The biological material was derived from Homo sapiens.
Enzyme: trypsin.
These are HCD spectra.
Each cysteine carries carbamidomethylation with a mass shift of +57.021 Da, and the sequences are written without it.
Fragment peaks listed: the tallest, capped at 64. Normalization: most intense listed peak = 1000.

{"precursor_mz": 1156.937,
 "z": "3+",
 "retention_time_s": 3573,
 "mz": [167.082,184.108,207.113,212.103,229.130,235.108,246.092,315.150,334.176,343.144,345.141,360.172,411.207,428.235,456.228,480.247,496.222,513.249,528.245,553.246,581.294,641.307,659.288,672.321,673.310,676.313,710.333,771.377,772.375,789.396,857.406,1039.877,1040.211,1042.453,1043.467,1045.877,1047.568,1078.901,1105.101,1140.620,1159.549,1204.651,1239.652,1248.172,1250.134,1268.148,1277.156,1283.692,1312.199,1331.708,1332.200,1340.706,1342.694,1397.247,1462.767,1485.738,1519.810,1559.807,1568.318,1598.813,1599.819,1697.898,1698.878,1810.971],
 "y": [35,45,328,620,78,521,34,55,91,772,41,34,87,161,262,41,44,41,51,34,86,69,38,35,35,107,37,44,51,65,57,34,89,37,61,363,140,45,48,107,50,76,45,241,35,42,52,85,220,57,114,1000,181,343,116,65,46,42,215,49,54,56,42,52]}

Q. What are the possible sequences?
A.
- SFVPNMIGGASQADLAVLVISARKGEFETGFEK | 0.99

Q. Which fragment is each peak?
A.
m/z 480.247: y4
m/z 581.294: y5
m/z 710.333: y6
m/z 857.406: y7
m/z 1043.467: y9
m/z 1485.738: y13
m/z 1598.813: y14
m/z 1697.898: y15
m/z 1810.971: y16
m/z 1105.101: y20 2+
m/z 1140.620: y21 2+
m/z 1204.651: y22 2+
m/z 1248.172: y23 2+
m/z 1283.692: y24 2+
m/z 1312.199: y25 2+
m/z 1340.706: y26 2+
m/z 1397.247: y27 2+
m/z 1462.767: y28 2+
m/z 1519.810: y29 2+
m/z 1568.318: y30 2+
m/z 1045.877: y30 3+
m/z 1078.901: y31 3+
m/z 235.108: b2
m/z 334.176: b3
m/z 676.313: b6
m/z 789.396: b7
m/z 1239.652: y23-NH3 2+
m/z 1331.708: y26-H2O 2+
m/z 1332.200: y26-NH3 2+
m/z 1559.807: y30-NH3 2+
m/z 528.245: b5-NH3
m/z 659.288: b6-NH3
m/z 771.377: b7-H2O
m/z 772.375: b7-NH3
m/z 207.113: a2
m/z 184.108: int PN-CO
m/z 212.103: int PN
m/z 246.092: int NM
m/z 343.144: int PNM
m/z 456.228: int PNMI
m/z 513.249: int PNMIG
m/z 1599.819: y14 iso1